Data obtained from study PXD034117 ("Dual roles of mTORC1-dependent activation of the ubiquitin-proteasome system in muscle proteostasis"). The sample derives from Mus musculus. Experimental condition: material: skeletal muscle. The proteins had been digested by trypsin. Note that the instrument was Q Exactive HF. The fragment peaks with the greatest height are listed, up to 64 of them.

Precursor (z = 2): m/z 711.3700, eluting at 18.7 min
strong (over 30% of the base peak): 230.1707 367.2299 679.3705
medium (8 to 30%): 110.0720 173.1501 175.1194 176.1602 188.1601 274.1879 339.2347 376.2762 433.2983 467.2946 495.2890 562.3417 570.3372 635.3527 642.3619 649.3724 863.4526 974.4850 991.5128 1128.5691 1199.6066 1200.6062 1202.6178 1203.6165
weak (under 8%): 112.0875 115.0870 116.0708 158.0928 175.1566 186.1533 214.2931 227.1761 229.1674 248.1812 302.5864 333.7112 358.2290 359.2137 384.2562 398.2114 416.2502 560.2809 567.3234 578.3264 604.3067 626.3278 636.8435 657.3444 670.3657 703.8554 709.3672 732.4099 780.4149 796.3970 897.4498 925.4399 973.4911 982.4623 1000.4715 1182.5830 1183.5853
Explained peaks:
ion	m/z
imm. H	110.0720
intact tag	230.1707
a1	339.2347
b1	367.2299
y1	376.2762
y2	433.2983
a2	467.2946
b2	495.2890
y3	562.3417
b3	626.3278
y4	649.3724
precursor-CH4SO^2+	679.3705
b4-CH4SO	709.3672
y5-CH4SO	732.4099
b5-CH4SO	796.3970
y6-CH4SO	863.4526
b6-CH4SO	925.4399
b7-CH4SO	982.4623
y7-CH4SO	991.5128
Putative peptide: (tmt)-HQMM(ox)SEGK(tmt), probability 75%; or (tmt)-HQM(ox)MSEGK(tmt), probability 25%
The doubt is over which residue is modified.
Protein match: Titin (Ttn, A2ASS6)
Organism: Mus musculus
Measured neutral mass: 1420.725 Da